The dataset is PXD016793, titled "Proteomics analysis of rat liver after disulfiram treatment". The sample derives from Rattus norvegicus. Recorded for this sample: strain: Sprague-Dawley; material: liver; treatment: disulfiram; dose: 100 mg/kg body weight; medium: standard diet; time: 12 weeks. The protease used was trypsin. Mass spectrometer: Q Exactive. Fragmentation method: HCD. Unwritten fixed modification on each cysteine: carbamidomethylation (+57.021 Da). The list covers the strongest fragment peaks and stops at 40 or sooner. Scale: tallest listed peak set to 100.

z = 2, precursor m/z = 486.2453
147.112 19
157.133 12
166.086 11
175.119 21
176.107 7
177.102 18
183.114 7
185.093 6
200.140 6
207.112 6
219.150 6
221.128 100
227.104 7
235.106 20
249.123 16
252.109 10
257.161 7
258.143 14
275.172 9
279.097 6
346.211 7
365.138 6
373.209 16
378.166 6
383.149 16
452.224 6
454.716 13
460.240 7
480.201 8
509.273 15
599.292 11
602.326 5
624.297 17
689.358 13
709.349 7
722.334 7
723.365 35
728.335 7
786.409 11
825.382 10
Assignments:
y(1) +K	147.112
y(2) +Q	275.172
y(3) +A	346.211
y(4) +Y	509.273
y(5) +D	624.297
y(6) +V	723.365
b(2) +TF	249.123
b(7)	825.382
y(2)-H2O	257.161
y(2)-NH3	258.143
a(2)	221.128
internal YA-CO	207.112
internal YA	235.106
internal DY	279.097
internal VDY	378.166
Suggested sequence: TFVDYAQK
Posterior probability: 0.99
Elemental formula: C45H66N10O14 | Calculated monoisotopic mass: 970.4760 Da | Cleavages seen: 6 of 7 | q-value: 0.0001 | Organism: Rattus norvegicus | Precursor neutral mass: 970.476 Da
Likely also present: HNMPPCDFSPEK/3 at m/z 486.88, with b(2) 252.109, y(3) 373.209, b(3) 383.149, y(4) 460.240, b(4) 480.201, y(6) 722.334